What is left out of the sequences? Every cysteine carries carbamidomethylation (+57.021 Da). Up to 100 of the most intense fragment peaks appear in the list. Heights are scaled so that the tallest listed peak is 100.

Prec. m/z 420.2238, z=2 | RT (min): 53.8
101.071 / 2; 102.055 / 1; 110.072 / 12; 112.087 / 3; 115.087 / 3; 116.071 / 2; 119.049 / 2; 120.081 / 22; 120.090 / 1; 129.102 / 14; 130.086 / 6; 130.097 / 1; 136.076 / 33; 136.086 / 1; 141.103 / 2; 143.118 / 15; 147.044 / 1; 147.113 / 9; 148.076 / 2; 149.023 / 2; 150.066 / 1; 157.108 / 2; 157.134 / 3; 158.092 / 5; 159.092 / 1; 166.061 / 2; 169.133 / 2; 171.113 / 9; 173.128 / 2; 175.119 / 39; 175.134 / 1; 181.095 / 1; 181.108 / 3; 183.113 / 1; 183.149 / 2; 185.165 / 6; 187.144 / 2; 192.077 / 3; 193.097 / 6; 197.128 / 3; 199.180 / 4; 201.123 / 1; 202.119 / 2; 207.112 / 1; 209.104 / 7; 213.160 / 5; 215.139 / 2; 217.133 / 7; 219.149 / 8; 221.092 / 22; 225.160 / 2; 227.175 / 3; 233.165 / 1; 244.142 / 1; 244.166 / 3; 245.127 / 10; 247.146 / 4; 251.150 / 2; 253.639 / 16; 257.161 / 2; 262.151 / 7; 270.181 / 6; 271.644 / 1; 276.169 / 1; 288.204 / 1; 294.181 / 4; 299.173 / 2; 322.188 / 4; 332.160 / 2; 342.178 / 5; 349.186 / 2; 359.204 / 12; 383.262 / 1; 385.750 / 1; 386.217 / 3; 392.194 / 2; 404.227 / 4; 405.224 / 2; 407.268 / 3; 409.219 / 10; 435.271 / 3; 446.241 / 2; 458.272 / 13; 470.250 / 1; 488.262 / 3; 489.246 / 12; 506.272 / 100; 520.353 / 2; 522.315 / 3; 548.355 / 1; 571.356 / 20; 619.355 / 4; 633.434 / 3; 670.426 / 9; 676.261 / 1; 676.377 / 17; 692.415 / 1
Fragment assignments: y1 at 175.119, y2 at 262.151, y3 at 409.219, y4 at 506.272, y4(2+) at 253.639, y5 at 619.355, y6 at 676.377, b2 at 221.092, y1-H2O at 157.108, y1-NH3 at 158.092, y2-H2O at 244.142, y2-NH3 at 245.127, y3-NH3 at 392.194, y4-H2O at 488.262, y4-NH3 at 489.246, a2 at 193.097, internal GI-CO at 143.118, internal GI at 171.113, internal PFS at 332.160, immonium R-NH3 at 112.087, immonium F at 120.081, immonium Y at 136.076
Proposed peptide: YGIPFSR, 0.99
Mods: none; Molecular formula: C40H58N10O10; Measured neutral mass: 838.433 Da; Residues whose order the peaks leave open: none

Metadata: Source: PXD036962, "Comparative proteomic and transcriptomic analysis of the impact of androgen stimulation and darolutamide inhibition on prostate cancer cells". Organism: Homo sapiens. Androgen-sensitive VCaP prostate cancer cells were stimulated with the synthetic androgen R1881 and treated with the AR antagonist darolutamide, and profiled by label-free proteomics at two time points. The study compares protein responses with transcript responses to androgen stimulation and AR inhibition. The sample: strain: VCaP; material: prostate cancer cell line. Enzyme used for proteolysis: trypsin. Precursors were fragmented using HCD; instrument: Q Exactive Plus.